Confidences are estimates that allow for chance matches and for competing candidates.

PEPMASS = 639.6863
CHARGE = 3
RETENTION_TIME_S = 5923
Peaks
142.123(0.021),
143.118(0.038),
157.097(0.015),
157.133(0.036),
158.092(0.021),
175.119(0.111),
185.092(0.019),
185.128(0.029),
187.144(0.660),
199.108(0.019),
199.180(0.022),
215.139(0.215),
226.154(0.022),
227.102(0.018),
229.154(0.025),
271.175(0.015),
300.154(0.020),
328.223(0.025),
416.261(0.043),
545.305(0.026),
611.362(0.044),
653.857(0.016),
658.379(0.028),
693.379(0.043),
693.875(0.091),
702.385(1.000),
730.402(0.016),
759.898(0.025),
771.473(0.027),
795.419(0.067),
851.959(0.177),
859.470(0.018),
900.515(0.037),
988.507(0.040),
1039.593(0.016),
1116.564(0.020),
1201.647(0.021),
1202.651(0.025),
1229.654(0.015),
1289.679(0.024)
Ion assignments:
157.10 → int PS-28
157.13 → int LA-28
158.09 → y1-17
175.12 → y1
185.09 → int PS
185.13 → int LA
187.14 → a2
215.14 → b2
271.18 → y2-17
300.15 → int LAD
328.22 → b3
416.26 → y3
545.31 → y4
653.86 → y10^2+
693.38 → y11-18^2+
693.88 → y11-17^2+
702.39 → y11^2+
759.90 → y12^2+
771.47 → y6
795.42 → y13^2+
851.96 → y14^2+
900.52 → y7
1039.59 → y8-17
1202.65 → y9-17
1289.68 → y10-17
Leading candidate: TLLADPSYRELIEQLR
Match probability: 99%
Theoretical neutral mass: 1916.0367 Da
Error: +0.2 ppm
Cleavages seen: 10 of 15
Protein: Stress-induced-phosphoprotein 1 (STIP1, F7E1X2)
Neutral mass: 1916.037 Da
Residues the ladder does not order: T1-L2, S7-R9, Q14-L15

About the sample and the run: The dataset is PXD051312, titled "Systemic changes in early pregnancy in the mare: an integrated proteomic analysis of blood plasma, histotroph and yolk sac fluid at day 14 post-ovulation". Sampled organism(s): Equus caballus. Peptides were generated by digestion with trypsin. Fragmentation | HCD.